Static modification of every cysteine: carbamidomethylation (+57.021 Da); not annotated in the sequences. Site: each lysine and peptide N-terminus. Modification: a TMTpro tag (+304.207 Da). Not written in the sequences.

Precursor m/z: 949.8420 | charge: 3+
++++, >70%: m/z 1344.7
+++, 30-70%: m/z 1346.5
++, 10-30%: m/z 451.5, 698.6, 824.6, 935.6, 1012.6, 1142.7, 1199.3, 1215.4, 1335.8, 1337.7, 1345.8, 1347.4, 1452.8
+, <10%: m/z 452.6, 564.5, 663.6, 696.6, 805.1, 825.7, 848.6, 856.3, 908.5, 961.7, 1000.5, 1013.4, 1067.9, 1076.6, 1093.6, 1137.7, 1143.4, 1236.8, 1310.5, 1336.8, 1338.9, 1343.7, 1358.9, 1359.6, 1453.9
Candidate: NYNQPSEVTDRYDLGQVIK
Reliability: firm, 99%
Could also be: none
Intensity explained: 41% | Backbone bonds with an ion: 13 of 18 | From protein: CaM kinase-like vesicle-associated protein (Camkv, Q3UHL1) | Protein positions: 13-31 | Measured neutral mass: 2846.504 Da
Fragment annotation:
451.5	y1
452.6	y1 M+1
564.5	y2
663.6	y3
696.6	b3
698.6	y9^2+
805.1	b11^2+
824.6	b4
825.7	b4 M+1
848.6	y5
856.3	y12^2+
961.7	y6
1000.5	b14^2+
1012.6	y15^2+
1067.9	y16-H2O^2+
1137.7	b7
1142.7	b17^2+
1199.3	b18^2+
1215.4	y18^2+
1236.8	b8
1337.7	b9
1452.8	b10
1453.9	b10 M+1

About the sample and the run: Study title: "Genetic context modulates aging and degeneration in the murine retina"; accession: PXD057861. The biological material was derived from Mus musculus. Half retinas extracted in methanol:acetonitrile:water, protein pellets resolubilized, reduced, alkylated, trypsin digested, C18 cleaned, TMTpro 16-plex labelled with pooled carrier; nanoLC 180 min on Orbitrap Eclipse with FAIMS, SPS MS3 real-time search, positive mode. Protein cleavage by trypsin. Spectra were acquired by CID fragmentation; the instrument was Orbitrap Eclipse. Expect fragment mass errors of up to 0.5 m/z.